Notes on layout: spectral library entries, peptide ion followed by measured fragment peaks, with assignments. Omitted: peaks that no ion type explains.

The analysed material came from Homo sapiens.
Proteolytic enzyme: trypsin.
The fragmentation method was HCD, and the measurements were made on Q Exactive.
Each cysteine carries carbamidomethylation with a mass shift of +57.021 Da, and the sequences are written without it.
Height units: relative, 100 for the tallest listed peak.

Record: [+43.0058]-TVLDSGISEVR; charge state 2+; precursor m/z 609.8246
145.0607 9 b1
158.0926 3 y1-NH3
173.1283 17 int(IS-CO)
175.1189 17 y1
183.1126 2 int(IS-H2O)
185.1646 8 int(VL-CO)
201.1233 10 int(IS)
213.1599 3 int(VL)
216.1344 1 a2
226.1185 79 b2-H2O
229.1175 3 int(LD)
244.1290 28 b2
257.1612 2 y2-NH3
260.0864 2 int(DSG)
274.1870 16 y2
298.1403 1 int(LDS-H2O)
316.1504 4 int(LDS)
329.2186 2 a3
345.1776 2 int(SGIS)
357.2137 5 b3
373.1707 1 int(LDSG)
403.2308 3 y3
473.2352 2 y4-NH3
488.2581 5 y9^2
490.2618 15 y4
603.3494 4 y5
660.3672 23 y6
747.3983 29 y7
844.4182 7 y8-H2O
845.4052 7 y8-NH3
862.4253 100 y8
957.4990 5 y9-H2O
975.5095 35 y9
1074.5791 4 y10
Chance of being right: 85%